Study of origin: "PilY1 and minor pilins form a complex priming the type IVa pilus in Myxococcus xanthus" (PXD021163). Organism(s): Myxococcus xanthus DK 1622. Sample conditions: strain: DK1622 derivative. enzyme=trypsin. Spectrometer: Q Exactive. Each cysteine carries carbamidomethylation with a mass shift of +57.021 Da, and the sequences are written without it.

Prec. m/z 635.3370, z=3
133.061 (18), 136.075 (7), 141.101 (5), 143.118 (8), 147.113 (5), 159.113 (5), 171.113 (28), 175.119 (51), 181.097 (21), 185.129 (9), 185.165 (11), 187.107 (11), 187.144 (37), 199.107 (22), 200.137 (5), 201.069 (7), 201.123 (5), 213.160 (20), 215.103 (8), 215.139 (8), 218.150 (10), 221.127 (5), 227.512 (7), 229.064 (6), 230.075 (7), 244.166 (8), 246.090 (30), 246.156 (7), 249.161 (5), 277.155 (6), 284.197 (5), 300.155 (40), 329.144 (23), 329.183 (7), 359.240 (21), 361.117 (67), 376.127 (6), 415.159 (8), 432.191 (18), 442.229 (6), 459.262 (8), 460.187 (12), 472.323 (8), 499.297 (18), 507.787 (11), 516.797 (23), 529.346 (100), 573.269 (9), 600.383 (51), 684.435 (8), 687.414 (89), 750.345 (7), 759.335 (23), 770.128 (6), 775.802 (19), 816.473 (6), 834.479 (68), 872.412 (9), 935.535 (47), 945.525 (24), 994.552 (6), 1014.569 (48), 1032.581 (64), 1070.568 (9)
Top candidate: MNDVLADLPTFSAGLLAR, probability 99%
Mods: none | Precursor mass error: +1.0 ppm | Bond coverage: 15 of 17 | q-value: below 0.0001 | Species: Myxococcus xanthus | Observed mass: 1902.989 Da
Explained peaks:
m/z 143.118: internal GL-CO
m/z 171.113: internal GL
m/z 175.119: y(1)
m/z 181.097: internal PT-H2O
m/z 185.129: internal LA
m/z 185.165: internal VL-CO
m/z 187.107: internal DV-CO
m/z 199.107: internal PT
m/z 213.160: internal VL
m/z 215.103: internal DV
m/z 229.064: b(2)-NH3
m/z 230.075: internal ND
m/z 246.090: b(2)
m/z 246.156: y(2)
m/z 284.197: internal VLA
m/z 300.155: internal LAD
m/z 329.144: internal NDV
m/z 329.183: internal SAGL
m/z 359.240: y(3)
m/z 361.117: b(3)
m/z 432.191: a(4)
m/z 442.229: internal NDVL
m/z 459.262: y(9)-H2O++
m/z 460.187: b(4)
m/z 472.323: y(4)
m/z 507.787: y(10)-H2O++
m/z 516.797: y(10)++
m/z 529.346: y(5)
m/z 573.269: b(5)
m/z 600.383: y(6)
m/z 687.414: y(7)
m/z 759.335: b(7)
m/z 816.473: y(8)-H2O
m/z 834.479: y(8)
m/z 872.412: b(8)
m/z 935.535: y(9)
m/z 1014.569: y(10)-H2O
m/z 1032.581: y(10)